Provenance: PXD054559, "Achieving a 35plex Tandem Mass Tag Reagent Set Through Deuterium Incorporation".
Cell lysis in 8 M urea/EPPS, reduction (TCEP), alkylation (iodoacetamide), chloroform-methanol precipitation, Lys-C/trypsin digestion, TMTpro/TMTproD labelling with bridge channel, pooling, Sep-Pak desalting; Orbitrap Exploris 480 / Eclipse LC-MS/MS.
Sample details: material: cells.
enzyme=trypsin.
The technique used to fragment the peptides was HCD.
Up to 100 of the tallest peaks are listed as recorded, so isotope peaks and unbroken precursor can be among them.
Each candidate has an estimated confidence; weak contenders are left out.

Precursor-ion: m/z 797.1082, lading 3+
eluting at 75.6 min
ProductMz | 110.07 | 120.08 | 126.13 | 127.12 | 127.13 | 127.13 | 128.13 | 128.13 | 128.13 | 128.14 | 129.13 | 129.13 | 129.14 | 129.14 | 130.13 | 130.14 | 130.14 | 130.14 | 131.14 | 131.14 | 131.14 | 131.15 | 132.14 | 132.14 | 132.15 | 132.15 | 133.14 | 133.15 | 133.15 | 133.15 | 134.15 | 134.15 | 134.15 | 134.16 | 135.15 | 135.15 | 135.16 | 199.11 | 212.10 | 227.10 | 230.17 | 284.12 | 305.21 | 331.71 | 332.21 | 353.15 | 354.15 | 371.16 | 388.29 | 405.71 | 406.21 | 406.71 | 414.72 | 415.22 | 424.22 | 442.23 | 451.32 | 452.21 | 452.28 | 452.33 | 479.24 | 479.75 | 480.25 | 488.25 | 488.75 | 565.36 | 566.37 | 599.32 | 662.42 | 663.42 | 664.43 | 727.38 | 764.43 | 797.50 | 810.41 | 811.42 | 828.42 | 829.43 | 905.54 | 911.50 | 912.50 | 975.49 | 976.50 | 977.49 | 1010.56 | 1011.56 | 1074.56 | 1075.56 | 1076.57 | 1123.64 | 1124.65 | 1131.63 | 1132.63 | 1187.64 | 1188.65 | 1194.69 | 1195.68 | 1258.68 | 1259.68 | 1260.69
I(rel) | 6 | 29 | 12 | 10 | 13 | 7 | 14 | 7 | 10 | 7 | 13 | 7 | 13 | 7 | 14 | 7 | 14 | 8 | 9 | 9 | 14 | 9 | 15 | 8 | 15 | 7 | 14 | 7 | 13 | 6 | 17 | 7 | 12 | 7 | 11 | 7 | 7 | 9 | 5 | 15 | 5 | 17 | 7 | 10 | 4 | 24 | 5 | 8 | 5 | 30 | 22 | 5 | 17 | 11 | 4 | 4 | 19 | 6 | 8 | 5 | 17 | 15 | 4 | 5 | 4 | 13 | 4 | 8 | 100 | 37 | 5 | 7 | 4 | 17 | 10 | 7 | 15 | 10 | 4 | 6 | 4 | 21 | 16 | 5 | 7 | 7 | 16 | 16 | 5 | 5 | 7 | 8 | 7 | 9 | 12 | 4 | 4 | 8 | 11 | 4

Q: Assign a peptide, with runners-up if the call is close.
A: (+304.21)-FM(+15.99)QTFVLAPEGSVPNK(+304.21)
Probability: 0.99

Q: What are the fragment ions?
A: y3 = 662.42, y3 13C = 663.42, imm F = 120.08, b5 = 975.49, y1 = 451.32, int(PEG) = 284.12, reporter = 134.15, b6 = 1074.56, b5 13C = 976.50, b6 13C = 1075.56, b4 = 828.42, int(PE) = 227.10, reporter = 132.15, reporter = 132.14, reporter = 128.13, reporter = 130.14, reporter = 131.14, reporter = 130.13, reporter = 133.14, reporter = 127.13, reporter = 133.15, y2 = 565.36, reporter = 129.13, reporter = 129.14, reporter = 126.13, b7 13C = 1188.65, reporter = 134.15, b8 13C = 1259.68, reporter = 135.15, reporter = 127.12, reporter = 128.13, b4 13C = 829.43, b4-H2O = 810.41, y3++ = 331.71, b7 = 1187.64, reporter = 131.14, int(PE-CO) = 199.11, reporter = 131.15, reporter = 131.14, y8 = 1131.63, b2 = 599.32, int(PEGS) = 371.16, b1 = 452.28, reporter = 130.14, b8 = 1258.68, reporter = 132.14, reporter = 128.14, reporter = 129.13, b6-CH4SO = 1010.56, reporter = 132.15, reporter = 135.16, y8 13C = 1132.63, reporter = 134.16, reporter = 129.14, reporter = 133.15, b4-H2O 13C = 811.42, reporter = 127.13, reporter = 134.15, b7-CH4SO 13C = 1124.65, reporter = 128.13, reporter = 130.14, tag ion = 305.21, b6-CH4SO 13C = 1011.56, reporter = 135.15, b3 = 727.38, b5-CH4SO = 911.50, reporter = 133.15, b5 13C2 = 977.49, b6 13C2 = 1076.57, int(PN) = 212.10, b7-CH4SO = 1123.64, y3 13C2 = 664.43, y1 13C = 452.33, b8-CH4SO 13C = 1195.68, b4-CH4SO = 764.43, y2 13C = 566.37, b5-CH4SO 13C = 912.50, b8-CH4SO = 1194.69, y6 = 905.54, b8 13C2 = 1260.69, y3++ 13C = 332.21